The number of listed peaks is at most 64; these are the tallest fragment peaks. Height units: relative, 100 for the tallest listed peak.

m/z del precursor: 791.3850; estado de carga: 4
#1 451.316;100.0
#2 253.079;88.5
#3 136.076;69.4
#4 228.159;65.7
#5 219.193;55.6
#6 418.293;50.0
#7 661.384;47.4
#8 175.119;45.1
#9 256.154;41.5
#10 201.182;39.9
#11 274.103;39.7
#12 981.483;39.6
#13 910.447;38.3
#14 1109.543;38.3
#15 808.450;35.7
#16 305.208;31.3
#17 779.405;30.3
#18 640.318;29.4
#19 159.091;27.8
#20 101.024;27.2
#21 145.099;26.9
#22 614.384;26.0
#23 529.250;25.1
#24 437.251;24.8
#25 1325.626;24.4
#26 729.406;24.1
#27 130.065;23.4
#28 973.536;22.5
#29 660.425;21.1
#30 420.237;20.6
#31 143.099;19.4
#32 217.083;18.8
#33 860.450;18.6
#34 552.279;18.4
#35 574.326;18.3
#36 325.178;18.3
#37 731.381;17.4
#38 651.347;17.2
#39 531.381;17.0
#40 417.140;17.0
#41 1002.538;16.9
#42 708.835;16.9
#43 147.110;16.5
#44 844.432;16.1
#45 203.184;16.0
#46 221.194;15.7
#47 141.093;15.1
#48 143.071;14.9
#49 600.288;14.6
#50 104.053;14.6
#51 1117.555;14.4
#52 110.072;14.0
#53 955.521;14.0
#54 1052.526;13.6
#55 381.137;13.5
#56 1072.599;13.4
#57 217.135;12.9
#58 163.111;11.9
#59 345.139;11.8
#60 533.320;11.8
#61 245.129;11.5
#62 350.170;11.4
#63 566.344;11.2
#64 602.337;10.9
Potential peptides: {"(+304.21)-DLQFFTGESM(+15.99)DPDGMVVLMDYK(+304.21)": 0.50, "(+304.21)-DLQFFTGESMDPDGM(+15.99)VVLMDYK(+304.21)": 0.45}
Assigned peaks (best match):
ion	m/z
imm(M)	104.053
imm(Y)	136.076
int GES	274.103
b1	420.237
y1	451.316
b2	533.320
y2	614.384
b3	661.384
y3	729.406
b4	808.450
y4	860.450
b5	955.521
y5	973.536
y6	1072.599

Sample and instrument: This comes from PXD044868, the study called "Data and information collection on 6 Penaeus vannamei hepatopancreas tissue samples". Species sampled: Penaeus vannamei. Recorded for this sample: material: hepatopancreas; treatment: white spot syndrome virus infection; time: 12 h post infection. Enzyme used for proteolysis: trypsin. The spectra were recorded on Q Exactive HF.